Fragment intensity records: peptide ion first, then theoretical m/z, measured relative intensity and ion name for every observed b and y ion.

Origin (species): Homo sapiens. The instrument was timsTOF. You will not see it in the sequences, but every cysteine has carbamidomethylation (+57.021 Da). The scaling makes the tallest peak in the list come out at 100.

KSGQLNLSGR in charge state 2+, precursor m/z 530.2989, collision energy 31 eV
273.156 71 b3+
319.172 52 y3+
432.257 76 y4+
546.299 86 y5+
628.341 33 b6+
659.383 81 y6+
741.425 22 b7+
787.442 58 y7+
828.457 7 b8+
844.464 100 y8+
931.496 91 y9+

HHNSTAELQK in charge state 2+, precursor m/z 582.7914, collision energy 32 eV
389.168 58 b3+
517.298 55 y4+
577.248 100 b5+
776.415 69 y7+
777.327 37 b7+
890.411 35 b8+
890.458 42 y8+
1018.470 37 b9+

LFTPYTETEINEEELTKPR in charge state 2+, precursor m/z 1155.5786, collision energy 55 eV
362.207 83 b3+
400.267 40 y3+
501.314 70 y4+
614.398 100 y5+
723.371 44 b6+
872.484 68 y7+
1001.526 30 y8+
1115.569 32 y9+
1228.653 25 y10+
1357.696 32 y11+

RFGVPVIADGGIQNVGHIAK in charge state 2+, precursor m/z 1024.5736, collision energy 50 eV
460.267 38 b4+
468.293 69 y4+
525.314 49 y5+
557.319 43 b5+
624.383 99 y6+
769.472 57 b7+
840.509 92 b8+
866.484 33 y8+
955.536 68 b9+
1036.590 49 y10+
1093.611 51 y11+
1182.663 100 b12+
1523.833 29 b15+

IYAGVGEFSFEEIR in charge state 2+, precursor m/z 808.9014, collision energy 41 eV
405.213 53 b4+
546.288 98 y4+
690.346 53 b7+
780.389 38 y6+
927.457 100 y7+
1056.500 82 y8+
1113.521 49 y9+
1269.611 41 y11+
1340.648 63 y12+

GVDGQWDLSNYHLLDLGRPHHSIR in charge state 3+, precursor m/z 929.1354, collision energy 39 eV
457.204 55 b5+
536.810 69 y9++
707.407 100 y12++
758.310 10 b7+
857.468 60 y14++
871.394 71 b8+
958.006 61 y16++
959.528 61 y8+
1014.548 58 y17++
1072.061 72 y18++
1165.101 64 y19++

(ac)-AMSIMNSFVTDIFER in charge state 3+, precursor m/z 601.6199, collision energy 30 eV
304.162 54 y2+
445.212 100 b4+
451.230 100 y3+
564.314 43 y4+
679.341 36 y5+
736.366 68 y12++
777.327 78 b7+
780.389 34 y6+
1023.464 33 b9+

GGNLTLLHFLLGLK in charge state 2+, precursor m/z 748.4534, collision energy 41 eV
229.093 35 b3+
317.218 77 y3+
342.177 92 b4+
430.302 65 y4+
443.225 89 b5+
543.386 52 y5+
556.309 100 b6+
690.455 43 y6+
806.452 53 b8+
827.514 89 y7+
940.598 56 y8+
1053.682 63 y9+
1066.604 55 b10+
1154.730 62 y10+
1179.688 57 b11+
1236.710 34 b12+
1267.814 38 y11+
1381.857 48 y12+

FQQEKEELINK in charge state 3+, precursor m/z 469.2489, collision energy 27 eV
261.156 89 y2+
331.169 100 b5++
487.324 78 y4+
616.366 52 y5+
629.836 46 y10++
745.409 53 y6+
873.504 49 y7+

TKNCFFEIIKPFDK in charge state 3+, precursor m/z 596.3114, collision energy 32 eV
317.682 38 y5++
344.193 62 b3+
374.224 55 y6++
409.208 40 y3+
430.766 49 y7++
504.223 27 b4+
506.261 67 y4+
634.356 77 y5+
651.292 15 b5+
722.371 47 y11++
747.440 22 y6+
779.392 20 y12++
820.911 100 b13++
860.524 43 y7+
927.403 49 b7+
989.567 34 y8+
1040.487 26 b8+
1136.635 24 y9+
1281.666 11 b10+

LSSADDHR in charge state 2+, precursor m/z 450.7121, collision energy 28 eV
312.178 79 y2+
427.205 45 y3+
542.232 50 y4+
613.269 69 y5+
700.301 100 y6+
787.333 60 y7+

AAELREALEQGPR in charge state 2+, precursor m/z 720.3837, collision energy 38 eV
272.124 68 b3+
385.208 83 b4+
457.252 32 y4+
670.352 100 b6+
770.416 44 y7+
1055.559 52 y9+
1111.574 28 b10+
1168.596 23 b11+
1168.643 48 y10+
1297.686 82 y11+